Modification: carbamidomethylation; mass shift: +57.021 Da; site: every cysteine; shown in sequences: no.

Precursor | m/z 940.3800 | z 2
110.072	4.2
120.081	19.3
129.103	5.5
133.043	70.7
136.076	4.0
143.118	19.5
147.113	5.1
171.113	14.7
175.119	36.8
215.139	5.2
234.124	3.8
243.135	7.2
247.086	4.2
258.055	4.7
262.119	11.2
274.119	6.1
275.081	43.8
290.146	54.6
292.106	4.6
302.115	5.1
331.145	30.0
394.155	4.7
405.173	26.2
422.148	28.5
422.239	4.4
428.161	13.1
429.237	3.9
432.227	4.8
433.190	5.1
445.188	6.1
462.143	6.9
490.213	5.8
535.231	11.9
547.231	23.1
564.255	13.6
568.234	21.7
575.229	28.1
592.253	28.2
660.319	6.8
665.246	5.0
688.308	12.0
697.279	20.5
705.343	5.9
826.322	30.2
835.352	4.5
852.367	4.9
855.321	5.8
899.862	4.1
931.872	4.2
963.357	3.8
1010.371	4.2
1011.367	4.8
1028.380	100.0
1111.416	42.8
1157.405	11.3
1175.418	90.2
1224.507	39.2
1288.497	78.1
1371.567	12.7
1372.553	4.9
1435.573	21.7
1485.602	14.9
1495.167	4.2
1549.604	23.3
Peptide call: GLCNFLM(+15.99)SDEEYDDR
Posterior probability: 0.99
Formula: C77H114N20O31S2 | Monoisotopic mass: 1878.7400 Da | Mass error: +2.9 ppm | Intensity explained: 86% | Backbone bonds with an ion: 12 of 14 | Protein match: General transcription factor 3C polypeptide 4 (GTF3C4, Q9UKN8) | Order not shown by the fragments: G1-L2, S8-D9
Identified fragments: 120.081 Imm-F, 133.043 Imm-C(cam), 136.076 Imm-Y, 143.118 a2, 171.113 b2, 175.119 y1, 234.124 internal NF-CO, 247.086 internal CN-CO, 262.119 internal NF, 275.081 internal CN, 290.146 y2, 331.145 b3, 405.173 y3, 422.148 internal CNF, 428.161 b4-NH3, 445.188 b4, 535.231 internal LCNF, 568.234 y4, 575.229 b5-NH3, 592.253 b5, 688.308 b6-NH3, 697.279 y5, 705.343 b6, 826.322 y6, 835.352 b7-NH3, 852.367 b7, 855.321 y13++, 931.872 precursor-NH3++, 1010.371 y8-H2O, 1011.367 y8-NH3, 1028.380 y8, 1111.416 y9-CH4SO, 1157.405 y9-H2O, 1175.418 y9, 1224.507 y10-CH4SO, 1288.497 y10, 1371.567 y11-CH4SO, 1435.573 y11, 1549.604 y12

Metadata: The sample was taken from Homo sapiens. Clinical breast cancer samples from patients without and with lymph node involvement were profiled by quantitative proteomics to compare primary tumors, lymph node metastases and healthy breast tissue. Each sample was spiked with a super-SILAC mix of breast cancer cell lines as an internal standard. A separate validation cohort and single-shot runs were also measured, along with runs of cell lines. Sample details: material: cell line. Enzyme used for proteolysis: trypsin. The fragmentation method was HCD.